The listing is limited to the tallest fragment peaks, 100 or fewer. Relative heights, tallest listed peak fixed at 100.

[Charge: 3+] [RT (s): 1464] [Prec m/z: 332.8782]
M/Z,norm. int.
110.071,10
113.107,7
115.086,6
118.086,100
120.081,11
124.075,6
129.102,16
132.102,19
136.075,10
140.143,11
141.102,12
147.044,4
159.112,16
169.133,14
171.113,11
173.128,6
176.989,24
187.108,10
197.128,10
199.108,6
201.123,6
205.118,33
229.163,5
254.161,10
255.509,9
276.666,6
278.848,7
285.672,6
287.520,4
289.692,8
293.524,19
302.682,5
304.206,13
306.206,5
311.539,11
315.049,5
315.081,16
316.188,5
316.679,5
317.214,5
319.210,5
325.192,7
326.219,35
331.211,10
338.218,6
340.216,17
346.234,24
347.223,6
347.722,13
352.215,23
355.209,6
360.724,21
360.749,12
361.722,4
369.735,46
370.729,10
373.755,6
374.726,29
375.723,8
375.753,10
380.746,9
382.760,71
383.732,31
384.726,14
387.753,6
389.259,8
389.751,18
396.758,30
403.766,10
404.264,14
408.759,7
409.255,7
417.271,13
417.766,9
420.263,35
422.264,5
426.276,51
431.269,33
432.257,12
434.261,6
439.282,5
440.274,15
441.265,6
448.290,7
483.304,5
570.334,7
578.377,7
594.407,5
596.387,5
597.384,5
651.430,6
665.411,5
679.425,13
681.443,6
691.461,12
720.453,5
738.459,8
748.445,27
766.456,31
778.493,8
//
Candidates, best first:
1. TPRKPVLSV: confident
Modifications: none
Formula: C45H81N13O12
Monoisotopic mass: 995.6128 Da
Precursor error: +0.0 ppm
Backbone bonds with an ion: 8 of 8
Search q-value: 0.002
Source protein: Cyclin-dependent kinase 2-interacting protein (CINP, Q9BW66)
Location: 10-18
Organism: Homo sapiens
Precursor neutral mass: 995.613 Da
Residues the ladder does not order: none
Assigned peaks:
ion	m/z
y(1)	118.086
a(2)	171.113
y(2)-18	187.108
b(2)	199.108
y(2)	205.118
b(6)-18^2+	331.211
b(6)^2+	340.216
b(3)	355.209
b(7)-18^2+	387.753
b(7)^2+	396.758
y(4)	417.271
b(8)-18^2+	431.269
y(8)-18^2+	439.282
b(8)^2+	440.274
y(8)^2+	448.290
b(4)	483.304
internal PRKPV	578.377
a(6)	651.430
b(6)	679.425
internal PRKPVL	691.461

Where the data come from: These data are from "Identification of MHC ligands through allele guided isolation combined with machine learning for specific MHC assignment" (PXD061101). Material from Homo sapiens was analysed. The sample: strain: LP-1; material: cell line MHC class I immunopeptides; extract: 50% acetonitrile C18 elution. Take into account that no protease digestion was applied to these peptides. How were the spectra acquired? On Q Exactive, using HCD.